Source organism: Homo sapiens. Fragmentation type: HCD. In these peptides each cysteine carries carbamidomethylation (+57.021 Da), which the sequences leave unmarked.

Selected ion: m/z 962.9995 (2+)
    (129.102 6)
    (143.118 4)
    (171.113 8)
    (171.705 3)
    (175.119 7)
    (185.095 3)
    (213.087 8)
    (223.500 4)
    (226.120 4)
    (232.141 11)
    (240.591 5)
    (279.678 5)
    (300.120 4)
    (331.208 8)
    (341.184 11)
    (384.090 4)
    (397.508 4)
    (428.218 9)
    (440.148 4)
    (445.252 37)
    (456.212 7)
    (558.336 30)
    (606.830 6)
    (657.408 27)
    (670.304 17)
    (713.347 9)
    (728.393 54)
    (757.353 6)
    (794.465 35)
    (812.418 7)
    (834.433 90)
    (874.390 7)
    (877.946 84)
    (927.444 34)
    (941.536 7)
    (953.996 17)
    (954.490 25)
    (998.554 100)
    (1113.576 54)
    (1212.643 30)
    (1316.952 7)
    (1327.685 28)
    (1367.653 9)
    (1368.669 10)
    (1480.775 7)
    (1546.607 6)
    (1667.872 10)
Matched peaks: 998.554 -> y9; 834.433 -> y15^2; 877.946 -> y16^2; 728.393 -> y13^2; 1113.576 -> y10; 445.252 -> y4; 794.465 -> y7; 927.444 -> b9; 558.336 -> y5; 1212.643 -> y11; 1327.685 -> y12; 657.408 -> y6; 954.490 -> p-NH3^2; 953.996 -> p-H2O^2; 670.304 -> int PDKDVD; 232.141 -> y2; 341.184 -> int PDK; 1667.872 -> y15; 1367.653 -> b13; 428.218 -> int SPDK; 713.347 -> b7; 213.087 -> int PD; 171.113 -> b2; 331.208 -> y3; 941.536 -> y8; 812.418 -> b8; 175.119 -> y1; 456.212 -> int PDKD; 606.830 -> y11^2; 300.120 -> int SPD; 143.118 -> a2
First choice: AVSPDKDVDGFHVINVGR (very high)
Mods: none
Theoretical neutral mass: 1923.9803 Da
Mass error: +2.2 ppm
Intensity explained: 90%
Source protein: Bifunctional methylenetetrahydrofolate dehydrogenase/cyclohydrolase, mitochondrial (MTHFD2, P13995)
Taxon: Homo sapiens
Precursor neutral mass: 1923.984 Da